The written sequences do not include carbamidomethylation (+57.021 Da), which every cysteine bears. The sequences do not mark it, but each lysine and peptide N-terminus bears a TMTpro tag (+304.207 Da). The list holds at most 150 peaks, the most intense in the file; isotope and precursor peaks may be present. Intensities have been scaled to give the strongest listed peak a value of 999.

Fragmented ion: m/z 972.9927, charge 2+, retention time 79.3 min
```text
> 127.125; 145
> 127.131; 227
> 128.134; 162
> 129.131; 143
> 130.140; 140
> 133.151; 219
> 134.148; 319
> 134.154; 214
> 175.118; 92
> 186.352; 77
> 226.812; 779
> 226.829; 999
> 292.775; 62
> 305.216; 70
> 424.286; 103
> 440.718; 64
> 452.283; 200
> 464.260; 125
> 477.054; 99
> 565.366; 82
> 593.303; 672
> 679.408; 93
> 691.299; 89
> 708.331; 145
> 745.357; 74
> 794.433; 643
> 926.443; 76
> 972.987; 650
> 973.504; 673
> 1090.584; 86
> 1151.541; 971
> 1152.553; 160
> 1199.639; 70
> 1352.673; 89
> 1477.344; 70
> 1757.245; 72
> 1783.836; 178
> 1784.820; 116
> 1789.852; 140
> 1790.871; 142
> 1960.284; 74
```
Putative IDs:
1. FLNDPQAFN[+0.9840]EAFAR: 0.99
Order not fixed by the main ion series: P5-Q6, A11-A13
Fragment ions:
y1: 175.118
y4: 464.260
y5: 593.303
y6: 708.331
y8: 926.443
y10: 1151.541
b1: 452.283
b2: 565.366
b3: 679.408
b4: 794.433
b7: 1090.584
b9: 1352.673
y6-NH3: 691.299
a1: 424.286
prec²⁺: 972.987
intact tag: 305.216
reporter: 127.125
reporter: 127.131
reporter: 128.134
reporter: 129.131
reporter: 130.140
reporter: 133.151
reporter: 134.148
reporter: 134.154
y10 isotope: 1152.553

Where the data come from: The sample was digested using trypsin. Run on Orbitrap Fusion Lumos.